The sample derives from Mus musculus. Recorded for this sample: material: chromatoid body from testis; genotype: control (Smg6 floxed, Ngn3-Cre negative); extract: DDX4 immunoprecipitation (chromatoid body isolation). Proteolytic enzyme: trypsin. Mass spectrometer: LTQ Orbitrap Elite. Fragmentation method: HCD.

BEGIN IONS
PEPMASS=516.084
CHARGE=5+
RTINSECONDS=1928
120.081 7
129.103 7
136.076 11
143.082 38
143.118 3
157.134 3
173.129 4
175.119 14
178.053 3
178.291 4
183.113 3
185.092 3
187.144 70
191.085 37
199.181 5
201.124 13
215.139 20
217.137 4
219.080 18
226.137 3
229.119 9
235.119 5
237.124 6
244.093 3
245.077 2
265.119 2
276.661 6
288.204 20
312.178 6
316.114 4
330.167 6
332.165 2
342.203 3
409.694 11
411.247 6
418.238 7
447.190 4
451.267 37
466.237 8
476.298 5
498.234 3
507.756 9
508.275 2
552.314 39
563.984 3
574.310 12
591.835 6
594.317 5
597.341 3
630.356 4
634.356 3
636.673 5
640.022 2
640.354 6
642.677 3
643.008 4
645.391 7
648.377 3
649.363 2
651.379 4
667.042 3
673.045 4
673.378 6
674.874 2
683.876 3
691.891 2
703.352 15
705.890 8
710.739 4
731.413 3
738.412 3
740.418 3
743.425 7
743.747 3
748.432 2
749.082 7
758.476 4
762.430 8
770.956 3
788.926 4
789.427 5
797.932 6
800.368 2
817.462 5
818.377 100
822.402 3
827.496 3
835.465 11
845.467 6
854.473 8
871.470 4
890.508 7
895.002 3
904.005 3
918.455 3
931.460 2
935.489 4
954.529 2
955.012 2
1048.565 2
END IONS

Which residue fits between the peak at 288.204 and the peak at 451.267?
The residue matching the gap of 163.063 is tyrosine (Y), residue mass 163.063.

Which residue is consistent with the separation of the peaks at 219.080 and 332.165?
The residue matching the gap of 113.085 is leucine or isoleucine (L/I), residue mass 113.084.

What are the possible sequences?
- SMLDIVEHDLLKPHLPSVTYLR (confidence 0.99)

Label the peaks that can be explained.
y4 at 552.31 | y3 at 451.27 | a2 at 191.09 | y2 at 288.20 | b2 at 219.08 | y1 at 175.12 | y7 at 835.47 | Imm-Y at 136.08 | y19^3 at 749.08 | y7^2 at 418.24 | y4^2 at 276.66 | y10^2 at 591.84 | y17^3+i at 673.38 | LKPH internal at 476.30 | y7-18 at 817.46 | b17^3+i at 643.01 | y18^3 at 710.74 | y17^3 at 673.05 | b15^2 at 871.47 | b4 at 447.19 | y5 at 651.38 | y6 at 738.41 | y5-17 at 634.36 | b17^3 at 642.68 | LDI internal at 342.20 | y3^2 at 226.14 | y15^2 at 895.00 | b3 at 332.17 | y16^3 at 640.02